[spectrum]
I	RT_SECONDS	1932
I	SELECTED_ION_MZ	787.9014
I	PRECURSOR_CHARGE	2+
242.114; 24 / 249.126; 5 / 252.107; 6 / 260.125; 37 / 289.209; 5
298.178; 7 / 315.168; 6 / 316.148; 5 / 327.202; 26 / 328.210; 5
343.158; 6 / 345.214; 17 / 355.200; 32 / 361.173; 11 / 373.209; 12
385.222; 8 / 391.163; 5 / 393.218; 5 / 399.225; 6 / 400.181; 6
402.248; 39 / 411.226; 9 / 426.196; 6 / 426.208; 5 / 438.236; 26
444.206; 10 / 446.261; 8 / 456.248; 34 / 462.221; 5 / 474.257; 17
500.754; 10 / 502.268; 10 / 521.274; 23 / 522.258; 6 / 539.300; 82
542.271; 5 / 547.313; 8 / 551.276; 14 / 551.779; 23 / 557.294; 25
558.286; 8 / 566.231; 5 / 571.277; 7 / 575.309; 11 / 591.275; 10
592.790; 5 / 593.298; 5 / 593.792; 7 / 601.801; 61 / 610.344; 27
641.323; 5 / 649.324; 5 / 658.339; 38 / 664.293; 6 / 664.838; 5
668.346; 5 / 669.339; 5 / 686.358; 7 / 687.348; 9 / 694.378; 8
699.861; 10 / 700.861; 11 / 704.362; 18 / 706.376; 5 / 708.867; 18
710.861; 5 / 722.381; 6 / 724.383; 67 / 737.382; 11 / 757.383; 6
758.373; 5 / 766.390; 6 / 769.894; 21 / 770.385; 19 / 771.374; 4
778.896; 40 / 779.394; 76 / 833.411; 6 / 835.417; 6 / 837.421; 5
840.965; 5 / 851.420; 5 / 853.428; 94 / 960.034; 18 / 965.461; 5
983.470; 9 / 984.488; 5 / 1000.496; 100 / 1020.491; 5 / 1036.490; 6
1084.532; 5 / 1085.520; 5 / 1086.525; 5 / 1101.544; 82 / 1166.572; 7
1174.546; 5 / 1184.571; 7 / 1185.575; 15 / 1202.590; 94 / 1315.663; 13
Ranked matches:
  TGTITTFENAHNLR	0.99
Calculated monoisotopic mass: 1573.7849 Da
Explained intensity: 73%
Observed mass: 1573.788 Da
Peaks accounted for: b(3)-H2O+ = 242.114, int. TF = 249.126, int. HN = 252.107, b(3)+ = 260.125, a(4)+ = 345.214, b(4)-H2O+ = 355.200, b(4)+ = 373.209, y(3)-NH3+ = 385.222, int. FEN = 391.163, y(3)+ = 402.248, a(5)+ = 446.261, b(5)-H2O+ = 456.248, b(5)+ = 474.257, y(8)++ = 500.754, y(4)+ = 539.300, y(9)-H2O++ = 542.271, a(6)+ = 547.313, y(9)++ = 551.276, b(6)-H2O+ = 557.294, b(6)+ = 575.309, y(10)-H2O++ = 592.790, y(10)++ = 601.801, y(5)+ = 610.344, y(11)++ = 658.339, a(7)+ = 694.378, y(12)-H2O++ = 699.861, b(7)-H2O+ = 704.362, y(12)++ = 708.867, b(7)+ = 722.381, y(6)+ = 724.383, y(13)++ = 737.382, precursor-H2O++ = 778.896, precursor-NH3++ = 779.394, b(8)-H2O+ = 833.411, y(7)-H2O+ = 835.417, b(8)+ = 851.420, y(7)+ = 853.428, b(9)+ = 965.461, y(8)-NH3+ = 983.470, y(8)+ = 1000.496, b(10)+ = 1036.490, y(9)-NH3+ = 1084.532, y(9)+ = 1101.544, y(10)-H2O+ = 1184.571, y(10)-NH3+ = 1185.575, y(10)+ = 1202.590, y(11)+ = 1315.663

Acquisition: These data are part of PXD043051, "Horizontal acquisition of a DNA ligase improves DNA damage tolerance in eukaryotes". Sample: Adineta vaga. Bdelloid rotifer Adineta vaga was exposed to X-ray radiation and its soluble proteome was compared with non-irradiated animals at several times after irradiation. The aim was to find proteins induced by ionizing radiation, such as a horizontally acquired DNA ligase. Conditions of this sample: material: whole animal soluble protein extract. Proteolysis: trypsin. What were the spectra measured on? timsTOF Pro.